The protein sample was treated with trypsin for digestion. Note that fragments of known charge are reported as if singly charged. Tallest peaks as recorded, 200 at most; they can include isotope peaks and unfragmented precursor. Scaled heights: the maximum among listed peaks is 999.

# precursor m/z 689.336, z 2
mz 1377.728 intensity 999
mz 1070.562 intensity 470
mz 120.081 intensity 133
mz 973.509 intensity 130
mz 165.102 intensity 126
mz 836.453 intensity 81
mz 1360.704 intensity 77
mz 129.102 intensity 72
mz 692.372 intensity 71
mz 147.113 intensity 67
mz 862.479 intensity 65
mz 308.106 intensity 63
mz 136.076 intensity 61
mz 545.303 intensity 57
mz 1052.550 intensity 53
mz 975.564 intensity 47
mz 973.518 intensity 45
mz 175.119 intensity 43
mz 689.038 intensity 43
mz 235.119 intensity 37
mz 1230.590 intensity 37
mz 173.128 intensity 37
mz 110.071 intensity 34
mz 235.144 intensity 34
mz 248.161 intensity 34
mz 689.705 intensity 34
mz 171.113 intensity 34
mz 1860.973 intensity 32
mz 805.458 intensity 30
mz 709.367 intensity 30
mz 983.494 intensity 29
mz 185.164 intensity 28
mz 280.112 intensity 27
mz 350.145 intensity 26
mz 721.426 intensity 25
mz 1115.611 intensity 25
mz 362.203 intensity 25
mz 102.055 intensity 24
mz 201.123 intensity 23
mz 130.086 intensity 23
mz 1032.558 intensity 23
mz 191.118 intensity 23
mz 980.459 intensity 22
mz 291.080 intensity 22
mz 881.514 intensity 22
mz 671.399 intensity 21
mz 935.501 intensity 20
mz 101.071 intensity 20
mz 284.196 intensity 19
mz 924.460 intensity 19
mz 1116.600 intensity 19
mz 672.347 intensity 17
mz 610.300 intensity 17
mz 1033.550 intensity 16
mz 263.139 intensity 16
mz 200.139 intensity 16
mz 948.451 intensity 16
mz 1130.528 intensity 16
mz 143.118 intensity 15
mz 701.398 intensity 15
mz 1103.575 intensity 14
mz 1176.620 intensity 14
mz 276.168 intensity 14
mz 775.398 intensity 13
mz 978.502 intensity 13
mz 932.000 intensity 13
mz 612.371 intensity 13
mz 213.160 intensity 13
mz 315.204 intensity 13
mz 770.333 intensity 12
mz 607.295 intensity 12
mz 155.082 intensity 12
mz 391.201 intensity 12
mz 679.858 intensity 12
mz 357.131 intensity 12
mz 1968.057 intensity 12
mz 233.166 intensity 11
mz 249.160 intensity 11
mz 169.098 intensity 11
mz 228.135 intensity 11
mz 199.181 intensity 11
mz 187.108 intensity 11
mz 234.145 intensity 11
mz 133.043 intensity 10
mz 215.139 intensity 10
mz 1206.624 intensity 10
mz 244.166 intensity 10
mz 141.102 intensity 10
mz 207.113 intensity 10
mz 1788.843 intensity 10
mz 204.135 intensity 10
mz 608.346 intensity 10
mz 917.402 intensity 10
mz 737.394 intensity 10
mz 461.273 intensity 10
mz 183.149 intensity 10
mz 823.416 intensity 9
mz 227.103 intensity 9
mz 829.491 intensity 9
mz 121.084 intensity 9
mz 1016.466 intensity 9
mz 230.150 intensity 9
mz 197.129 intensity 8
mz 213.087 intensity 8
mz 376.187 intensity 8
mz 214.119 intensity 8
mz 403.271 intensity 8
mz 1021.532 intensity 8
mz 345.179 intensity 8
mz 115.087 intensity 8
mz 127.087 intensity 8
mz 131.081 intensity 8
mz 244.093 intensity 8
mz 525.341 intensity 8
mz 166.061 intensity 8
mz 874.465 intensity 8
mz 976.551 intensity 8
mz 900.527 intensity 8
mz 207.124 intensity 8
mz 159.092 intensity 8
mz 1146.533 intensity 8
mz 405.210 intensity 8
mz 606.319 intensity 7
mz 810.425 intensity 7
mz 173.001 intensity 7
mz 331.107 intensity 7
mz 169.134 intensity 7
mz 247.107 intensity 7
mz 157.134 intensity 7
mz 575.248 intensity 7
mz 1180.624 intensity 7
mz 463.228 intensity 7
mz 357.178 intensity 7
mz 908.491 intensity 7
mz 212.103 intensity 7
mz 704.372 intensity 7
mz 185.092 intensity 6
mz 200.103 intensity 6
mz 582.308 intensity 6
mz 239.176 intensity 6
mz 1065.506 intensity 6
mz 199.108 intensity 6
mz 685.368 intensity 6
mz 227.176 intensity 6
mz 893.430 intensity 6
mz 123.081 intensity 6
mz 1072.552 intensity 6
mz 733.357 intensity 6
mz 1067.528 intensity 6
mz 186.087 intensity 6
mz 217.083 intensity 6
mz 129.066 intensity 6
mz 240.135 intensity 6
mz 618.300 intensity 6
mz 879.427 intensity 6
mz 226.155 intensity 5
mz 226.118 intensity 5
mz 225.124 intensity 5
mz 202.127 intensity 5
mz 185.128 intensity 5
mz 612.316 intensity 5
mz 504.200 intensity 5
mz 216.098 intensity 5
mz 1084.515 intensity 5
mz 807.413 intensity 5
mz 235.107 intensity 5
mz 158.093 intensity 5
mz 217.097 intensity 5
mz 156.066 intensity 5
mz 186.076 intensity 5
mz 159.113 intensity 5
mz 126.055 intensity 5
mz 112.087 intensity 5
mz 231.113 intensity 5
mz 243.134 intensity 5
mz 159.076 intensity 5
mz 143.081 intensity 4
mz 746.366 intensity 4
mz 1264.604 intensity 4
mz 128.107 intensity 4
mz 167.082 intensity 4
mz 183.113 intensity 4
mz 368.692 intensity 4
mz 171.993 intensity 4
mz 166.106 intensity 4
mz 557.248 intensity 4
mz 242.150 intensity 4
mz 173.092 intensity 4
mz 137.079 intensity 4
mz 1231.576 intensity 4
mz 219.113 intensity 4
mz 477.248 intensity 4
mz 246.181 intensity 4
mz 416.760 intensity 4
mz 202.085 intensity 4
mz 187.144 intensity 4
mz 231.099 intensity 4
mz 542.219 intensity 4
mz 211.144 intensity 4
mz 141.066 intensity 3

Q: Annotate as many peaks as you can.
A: y1 147.113, y2 248.161, y3 362.203, y4 461.273, y5 608.346, y6 721.426, y7 836.453, y8 973.509, y9 1070.562, y10 1230.590, b2 308.106, b4 542.219, b6 770.333, b7 917.402, b8 1016.466, y1-H2O 129.102, y1-NH3 130.086, y2-H2O 230.150, y3-NH3 345.179, y9-H2O 1052.550, b9-NH3++ 557.248, a2 280.112, internal PHD 350.145, internal DLF 376.187, internal PHDL 463.228, internal PHDLF 610.300, internal PHDLFV 709.367, imm(H) 110.071, imm(F) 120.081, imm(C(cam)) 133.043, imm(F) isotope 121.084

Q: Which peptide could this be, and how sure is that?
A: FC[Carbamidomethyl]PHDLFVNTK 99%

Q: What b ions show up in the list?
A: b2, b4, b6, b7 and b8.

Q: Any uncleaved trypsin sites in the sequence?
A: It has none.

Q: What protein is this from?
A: Luc7-like protein 3 (LOC104241773, A0A1U7XVR4, Nicotiana sylvestris), residues 44 to 54 (other genes whose proteins hold it: 1).